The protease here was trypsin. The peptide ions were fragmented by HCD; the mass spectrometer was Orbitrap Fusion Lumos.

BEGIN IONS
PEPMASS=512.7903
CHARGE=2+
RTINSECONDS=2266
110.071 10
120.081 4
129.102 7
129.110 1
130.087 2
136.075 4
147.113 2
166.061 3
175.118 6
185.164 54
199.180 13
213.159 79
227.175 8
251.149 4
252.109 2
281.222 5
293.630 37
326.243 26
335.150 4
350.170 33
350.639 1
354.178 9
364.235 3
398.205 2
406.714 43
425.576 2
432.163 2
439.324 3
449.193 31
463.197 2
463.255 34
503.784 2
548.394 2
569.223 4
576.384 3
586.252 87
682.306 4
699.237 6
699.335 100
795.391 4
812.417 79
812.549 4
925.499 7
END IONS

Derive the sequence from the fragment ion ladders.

The neutral mass is 1023.566 Da for the 2+ precursor at m/z 512.7903.

The y series is read from the C-terminus and starts from water plus a proton (19.018):
y1 175.118: +156.100 = R
y2 335.150: +160.032 = C(+57.02)
y3 449.193: +114.043 = N
y4 586.252: +137.059 = H
y5 699.335: +113.083 = L/I
y6 812.417: +113.082 = L/I
y7 925.499: +113.082 = L/I
Remainder from the last y ion to MH+: 99.07 = V

In the b series, reading runs from the N-terminus and begins at a proton (1.007):
b2 213.159: +212.152 = possibly L/I + V
b3 326.243: +113.084 = L/I
b4 439.324: +113.081 = L/I
b5 576.384: +137.060 = H
The whole peptide (MH+ - H2O) lies 430.18 above the last b ion, matching an unresolved gap

So the match is VLILHNC[+57.0215]R, and its mass works out to 1023.565 Da. The ladders do not distinguish L from I.

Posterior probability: 99%
Fragment annotation: 110.071 is imm. H; 175.118 is y1; 185.164 is a2; 199.180 is internal LI-CO; 213.159 is b2; 227.175 is internal LI; 251.149 is internal LH; 252.109 is internal HN; 293.630 is y4++; 326.243 is b3; 335.150 is y2; 350.170 is y5++; 364.235 is internal ILH; 398.205 is y6-NH3++; 406.714 is y6++; 432.163 is y3-NH3; 439.324 is b4; 449.193 is y3; 463.255 is y7++; 503.784 is parent-H2O++; 548.394 is a5; 569.223 is y4-NH3; 576.384 is b5; 586.252 is y4; 682.306 is y5-NH3; 699.335 is y5; 795.391 is y6-NH3; 812.417 is y6; 925.499 is y7